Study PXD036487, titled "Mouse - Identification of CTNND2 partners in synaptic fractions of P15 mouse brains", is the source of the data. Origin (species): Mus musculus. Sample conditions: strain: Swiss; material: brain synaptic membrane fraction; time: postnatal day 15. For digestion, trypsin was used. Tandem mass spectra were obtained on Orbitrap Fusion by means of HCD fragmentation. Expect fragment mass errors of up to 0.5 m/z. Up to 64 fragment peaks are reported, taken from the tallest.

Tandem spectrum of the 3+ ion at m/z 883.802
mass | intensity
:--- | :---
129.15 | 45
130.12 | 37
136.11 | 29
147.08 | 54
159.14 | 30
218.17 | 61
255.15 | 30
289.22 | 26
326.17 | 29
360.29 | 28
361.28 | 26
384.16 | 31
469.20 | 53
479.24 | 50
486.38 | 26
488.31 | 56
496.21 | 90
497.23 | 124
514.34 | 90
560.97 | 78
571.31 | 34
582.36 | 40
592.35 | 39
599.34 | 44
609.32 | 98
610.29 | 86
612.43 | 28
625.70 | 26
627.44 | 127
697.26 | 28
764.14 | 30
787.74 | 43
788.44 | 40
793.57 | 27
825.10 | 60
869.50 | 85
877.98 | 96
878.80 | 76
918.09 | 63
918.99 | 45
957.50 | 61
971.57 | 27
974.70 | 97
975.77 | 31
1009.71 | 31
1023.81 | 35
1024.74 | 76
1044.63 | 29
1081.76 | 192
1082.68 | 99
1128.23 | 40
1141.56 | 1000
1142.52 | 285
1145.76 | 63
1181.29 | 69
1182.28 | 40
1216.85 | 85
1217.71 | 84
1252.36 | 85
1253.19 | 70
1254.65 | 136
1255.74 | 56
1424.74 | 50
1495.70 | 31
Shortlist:
  THRPFPRLDEGTIQWIVDQAAAK [99%]
Modified residues: none | Calculated mass: 2648.3823 Da | Explained intensity: 26% | Backbone bonds with an ion: 11 of 22 | Organism: Mus musculus
Labelled peaks:
ion	m/z
y1-H2O	129.15
y1	147.08
Imm-W	159.14
y2	218.17
y3	289.22
y4	360.29
y5	488.31
b9(2+)	560.97
b14(2+)	825.10
precursor-H2O(3+)	877.98
b15(2+)	918.09
y17(2+)	957.50
b16(2+)	974.70
b18(2+)	1081.76
y20(2+)	1128.23
b19(2+)	1145.76
b20(2+)	1181.29
b21(2+)	1216.85
b22(2+)	1252.36